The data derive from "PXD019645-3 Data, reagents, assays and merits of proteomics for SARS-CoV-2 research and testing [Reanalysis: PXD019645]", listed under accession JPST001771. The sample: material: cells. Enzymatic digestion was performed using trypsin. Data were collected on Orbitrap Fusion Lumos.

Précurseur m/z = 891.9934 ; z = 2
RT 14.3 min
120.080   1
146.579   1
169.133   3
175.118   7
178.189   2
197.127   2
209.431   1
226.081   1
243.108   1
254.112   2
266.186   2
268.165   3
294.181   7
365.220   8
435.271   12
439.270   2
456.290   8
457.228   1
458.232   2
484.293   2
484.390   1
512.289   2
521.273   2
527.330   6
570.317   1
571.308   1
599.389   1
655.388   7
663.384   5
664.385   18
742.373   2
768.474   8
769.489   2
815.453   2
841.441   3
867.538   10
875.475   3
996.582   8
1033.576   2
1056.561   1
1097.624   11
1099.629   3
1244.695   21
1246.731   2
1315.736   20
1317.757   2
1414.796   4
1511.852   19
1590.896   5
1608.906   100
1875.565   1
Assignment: SSPPVAFTEVLQAPAIR - 99%
Molecular formula: C81H131N21O24; Theoretical neutral mass: 1781.9676 Da; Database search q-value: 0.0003; Neutral mass: 1781.972 Da; Order not fixed by the main ion series: P14-I16
Fragment annotation: {"1608.91": "y15", "1244.70": "y11", "1315.74": "y12", "1511.85": "y14", "1097.62": "y10", "867.54": "y8", "365.22": "internal-PPVA", "996.58": "y9", "456.29": "y4", "768.47": "y7", "655.39": "y6", "294.18": "internal-PPV", "175.12": "y1", "527.33": "y5", "1590.90": "y15-H2O", "1414.80": "y13", "169.13": "internal-PV-CO", "268.17": "internal-PVA", "521.27": "b6-H2O", "197.13": "internal-PV", "512.29": "internal-PPVAF", "439.27": "y4-NH3", "254.11": "b3-H2O", "120.08": "F immonium"}